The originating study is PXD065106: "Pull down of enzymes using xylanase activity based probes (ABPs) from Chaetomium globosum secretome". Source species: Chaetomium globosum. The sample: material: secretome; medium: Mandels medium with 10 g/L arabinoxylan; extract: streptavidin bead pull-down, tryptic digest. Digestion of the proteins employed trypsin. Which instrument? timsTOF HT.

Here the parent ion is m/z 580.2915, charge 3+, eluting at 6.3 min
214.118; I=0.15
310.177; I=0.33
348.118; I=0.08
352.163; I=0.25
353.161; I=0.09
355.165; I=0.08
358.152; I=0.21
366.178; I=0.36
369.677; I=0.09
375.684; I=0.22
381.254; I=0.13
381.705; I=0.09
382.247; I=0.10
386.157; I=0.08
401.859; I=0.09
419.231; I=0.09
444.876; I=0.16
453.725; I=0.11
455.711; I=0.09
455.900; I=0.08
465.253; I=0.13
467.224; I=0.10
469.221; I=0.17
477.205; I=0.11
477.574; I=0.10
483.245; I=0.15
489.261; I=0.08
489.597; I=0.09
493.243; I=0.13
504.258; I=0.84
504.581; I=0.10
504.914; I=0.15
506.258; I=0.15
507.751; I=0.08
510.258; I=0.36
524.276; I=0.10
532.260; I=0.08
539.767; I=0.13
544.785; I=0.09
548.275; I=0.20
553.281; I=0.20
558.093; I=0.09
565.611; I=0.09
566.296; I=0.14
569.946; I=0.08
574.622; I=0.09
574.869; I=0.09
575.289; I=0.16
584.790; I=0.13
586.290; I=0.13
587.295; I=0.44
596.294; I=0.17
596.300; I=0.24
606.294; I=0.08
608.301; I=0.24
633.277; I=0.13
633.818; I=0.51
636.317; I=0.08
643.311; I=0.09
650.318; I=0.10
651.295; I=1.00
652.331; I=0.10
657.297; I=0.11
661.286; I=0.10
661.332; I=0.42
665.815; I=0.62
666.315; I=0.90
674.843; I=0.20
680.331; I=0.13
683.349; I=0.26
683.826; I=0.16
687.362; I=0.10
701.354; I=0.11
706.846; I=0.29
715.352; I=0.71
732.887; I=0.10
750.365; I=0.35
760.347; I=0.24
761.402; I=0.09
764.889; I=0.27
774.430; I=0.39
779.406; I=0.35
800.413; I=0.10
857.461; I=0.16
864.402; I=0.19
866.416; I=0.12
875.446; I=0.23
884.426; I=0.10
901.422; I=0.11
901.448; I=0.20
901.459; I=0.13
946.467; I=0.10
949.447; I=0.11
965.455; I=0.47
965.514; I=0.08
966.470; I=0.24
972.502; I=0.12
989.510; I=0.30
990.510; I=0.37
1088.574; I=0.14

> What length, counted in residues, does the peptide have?
15 residues long.

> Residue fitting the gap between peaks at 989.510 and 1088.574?
The gap comes to 99.064. The residue that fits is valine (V), residue mass 99.068.

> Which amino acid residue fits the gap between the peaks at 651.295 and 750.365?
The separation is 99.070, consistent with valine (V) at residue mass 99.068.

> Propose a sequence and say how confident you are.
(pyro)-QVVVDHITNVM(ox)GHYK
Estimated confidence: 99%

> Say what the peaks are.
b3 at 310.177, int VDH at 352.163, int GHY at 358.152, int DHI at 366.178, y6++ at 375.684, int DHIT at 467.224, y4 at 504.258, b5-H2O at 506.258, y13+++ at 510.258, b5 at 524.276, y9++ at 539.767, b10++ at 544.785, precursor-NH3+++ at 574.622, y5-CH4SO at 587.295, y10++ at 608.301, y11-CH4SO++ at 633.818, b6-H2O at 643.311, y5 at 651.295, y11-NH3++ at 657.297, b6 at 661.332, y11++ at 665.815, y11++ isotope at 666.315, b13-NH3++ at 706.846, b13++ at 715.352, y13-CH4SO++ at 732.887, y6 at 750.365, y13++ at 764.889, b8-H2O at 857.461, y7 at 864.402, y8-CH4SO at 901.459, y8 at 965.455, b9 at 989.510, b9 isotope at 990.510, b10 at 1088.574